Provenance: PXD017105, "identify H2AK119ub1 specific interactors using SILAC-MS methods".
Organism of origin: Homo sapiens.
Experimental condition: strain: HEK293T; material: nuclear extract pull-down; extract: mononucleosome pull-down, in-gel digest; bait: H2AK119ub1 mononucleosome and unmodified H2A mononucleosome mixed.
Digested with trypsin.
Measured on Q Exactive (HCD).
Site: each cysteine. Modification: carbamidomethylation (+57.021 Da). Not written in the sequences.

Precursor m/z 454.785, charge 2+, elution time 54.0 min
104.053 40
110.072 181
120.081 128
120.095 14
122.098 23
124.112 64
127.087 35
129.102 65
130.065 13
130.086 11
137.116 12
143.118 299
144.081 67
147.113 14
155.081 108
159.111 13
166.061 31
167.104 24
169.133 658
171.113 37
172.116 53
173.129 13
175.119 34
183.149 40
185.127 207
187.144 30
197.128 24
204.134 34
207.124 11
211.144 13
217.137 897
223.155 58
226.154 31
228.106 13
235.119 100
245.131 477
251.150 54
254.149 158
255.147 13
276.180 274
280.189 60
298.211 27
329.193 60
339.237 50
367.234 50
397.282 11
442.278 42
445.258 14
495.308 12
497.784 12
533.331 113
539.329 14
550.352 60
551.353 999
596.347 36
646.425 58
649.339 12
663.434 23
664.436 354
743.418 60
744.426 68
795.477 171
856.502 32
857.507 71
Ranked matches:
1. IMLPGVLR[+10.0083] (very strong)
Mods: a heavy SILAC label on R8
Formula: C35[13C]6H75N7[15N]4O9S
Calculated mass: 907.5553 Da
Matched intensity: 57%
Backbone bonds with an ion: 6 of 7
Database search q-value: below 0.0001
From protein: H/ACA ribonucleoprotein complex subunit DKC1 (DKC1, O60832)
Organism: Homo sapiens
Neutral mass: 907.555 Da
Labelled peaks:
Imm-M: 104.053
internal PG-CO: 127.087
internal PG: 155.081
internal LP-CO: 183.149
y1: 185.127
internal LP: 211.144
a2: 217.137
b2: 245.131
internal PGV: 254.149
y5++: 276.180
y2: 298.211
internal LPGV: 367.234
y3: 397.282
y5: 551.353
y6: 664.436
y7: 795.477